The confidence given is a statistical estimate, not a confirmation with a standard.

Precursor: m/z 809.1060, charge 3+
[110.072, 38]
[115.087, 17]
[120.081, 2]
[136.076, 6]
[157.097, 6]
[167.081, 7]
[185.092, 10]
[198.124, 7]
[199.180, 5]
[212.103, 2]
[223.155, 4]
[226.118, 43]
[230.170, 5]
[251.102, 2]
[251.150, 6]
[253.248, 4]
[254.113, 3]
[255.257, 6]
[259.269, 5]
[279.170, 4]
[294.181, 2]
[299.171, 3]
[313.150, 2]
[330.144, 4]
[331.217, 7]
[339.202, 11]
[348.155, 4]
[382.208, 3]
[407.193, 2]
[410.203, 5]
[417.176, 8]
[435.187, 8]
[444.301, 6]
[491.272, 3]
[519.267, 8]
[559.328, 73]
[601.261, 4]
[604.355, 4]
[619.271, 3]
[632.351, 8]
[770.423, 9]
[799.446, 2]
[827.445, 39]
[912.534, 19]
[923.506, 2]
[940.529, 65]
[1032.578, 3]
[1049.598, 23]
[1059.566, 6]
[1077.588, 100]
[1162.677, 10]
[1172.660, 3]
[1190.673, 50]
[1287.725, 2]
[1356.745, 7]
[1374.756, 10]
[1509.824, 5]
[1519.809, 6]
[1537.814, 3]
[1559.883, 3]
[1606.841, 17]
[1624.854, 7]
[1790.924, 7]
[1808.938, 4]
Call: (+229.16)-TIDPNGLHLPSYSPSPQLIF
Probability correct: 99%
Modifications: a TMT 6/10/11-plex tag on the N-terminus; Error: +2.9 ppm; Intensity explained: 90%; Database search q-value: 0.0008; Observed mass: 2424.296 Da; Specificity: one end was not made by the enzyme; Stretches of unproven order: P4-N5, P14-S15, P16-L18, I19-F20
Identified fragments: 1077.588 [b8], 559.328 [b3], 940.529 [b7], 1190.673 [b9], 226.118 [PQ internal], 827.445 [b6], 110.072 [Imm-H], 1049.598 [a8], 912.534 [a7], 1606.841 [b13-H2O], 339.202 [PQL internal], 185.092 [PS internal], 1162.677 [a9], 1374.756 [b11], 770.423 [b5], 435.187 [PSYS internal], 632.351 [PNGLHL internal], 519.267 [PNGLH internal], 1356.745 [b11-H2O], 1624.854 [b13], 1790.924 [b15-H2O], 198.124 [PQ-CO internal], 331.217 [b1], 167.081 [PS-H2O internal], 444.301 [b2], 157.097 [PS-CO internal], 1519.809 [b12-H2O], 251.150 [LH internal], 136.076 [Imm-Y], 1509.824 [a12], 410.203 [PSPQ internal], 230.170 [whole tag], 348.155 [PSY internal], 223.155 [LH-CO internal], 279.170 [y2], 330.144 [PSY-H2O internal], 1808.938 [b15], 1537.814 [b12], 1172.660 [b9-H2O], 382.208 [PNGL internal], 619.271 [PSYSPS internal], 251.102 [SY internal], 120.081 [Imm-F], 1287.725 [b10], 212.103 [PN internal], 923.506 [b7-NH3], 799.446 [a6], 313.150 [SPQ internal]

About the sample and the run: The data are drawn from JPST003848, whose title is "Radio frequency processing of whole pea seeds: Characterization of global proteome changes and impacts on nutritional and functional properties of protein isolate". The sample material stems from Lathyrus oleraceus subsp. oleraceus. Sample details: material: seed protein isolate. Proteolysis: trypsin. Acquired on Q Exactive.